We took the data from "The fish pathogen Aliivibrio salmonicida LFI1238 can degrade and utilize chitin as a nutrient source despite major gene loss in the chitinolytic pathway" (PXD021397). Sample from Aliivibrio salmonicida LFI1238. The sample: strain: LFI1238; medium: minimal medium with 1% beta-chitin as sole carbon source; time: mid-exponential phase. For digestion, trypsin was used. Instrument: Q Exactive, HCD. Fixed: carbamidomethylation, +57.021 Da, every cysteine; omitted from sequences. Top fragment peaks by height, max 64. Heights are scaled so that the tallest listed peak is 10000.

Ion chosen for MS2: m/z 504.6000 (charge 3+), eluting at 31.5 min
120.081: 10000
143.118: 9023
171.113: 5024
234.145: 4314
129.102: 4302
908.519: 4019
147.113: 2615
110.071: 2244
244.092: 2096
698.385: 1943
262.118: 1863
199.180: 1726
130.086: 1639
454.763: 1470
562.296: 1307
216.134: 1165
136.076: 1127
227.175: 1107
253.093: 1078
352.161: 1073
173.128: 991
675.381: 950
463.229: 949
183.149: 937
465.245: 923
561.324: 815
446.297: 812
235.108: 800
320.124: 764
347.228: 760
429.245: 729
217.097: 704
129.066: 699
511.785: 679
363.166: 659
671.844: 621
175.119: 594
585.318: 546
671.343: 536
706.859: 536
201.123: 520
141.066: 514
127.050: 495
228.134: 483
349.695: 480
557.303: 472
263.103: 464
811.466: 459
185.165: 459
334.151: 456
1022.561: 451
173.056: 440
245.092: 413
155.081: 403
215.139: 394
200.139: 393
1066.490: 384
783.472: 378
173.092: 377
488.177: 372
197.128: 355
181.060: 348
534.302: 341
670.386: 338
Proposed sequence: VAGDFNPIHDVISK, near certain
Chemical formula: C68H106N18O21
Calculated monoisotopic mass: 1510.7780 Da
Mass error: +0.1 ppm
Intensity explained: 84%
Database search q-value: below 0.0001
Source protein: DUF3581 domain-containing protein (VSAL_I1766, B6EN40)
Residues: 28-41
Order not fixed by the main ion series: none
Fragment annotation:
imm F 120.081
a2 143.118
b2 171.113
y2 234.145
y1-18 129.102
y8 908.519
y1 147.113
imm H 110.071
int(AGD) 244.092
y6 698.385
int(FN) 262.118
y1-17 130.086
y8^2 454.763
int(PIHDV) 562.296
y2-18 216.134
int(HD) 253.093
int(HDV) 352.161
int(IS-28) 173.128
int(PIHDVI) 675.381
int(PIHD) 463.229
int(IHDV) 465.245
y5 561.324
y4 446.297
int(DF-28) 235.108
int(GDF) 320.124
y3 347.228
int(AG) 129.066
y9^2 511.785
y12^2 M+1 671.844
y10^2 585.318
y12^2 671.343
y13^2 706.859
int(IS) 201.123
b3 228.134
y6^2 349.695
int(DF) 263.103
y7 811.466
y9 1022.561
int(GD) 173.056
y4-17^2 215.139
a3 200.139
b10 1066.490
Probable co-eluting peptide: IILLGAPGAGK, 2+, precursor 505.32. Ions: b2 227.175, y5 429.245, y7 557.303, y8 670.386, y9 783.472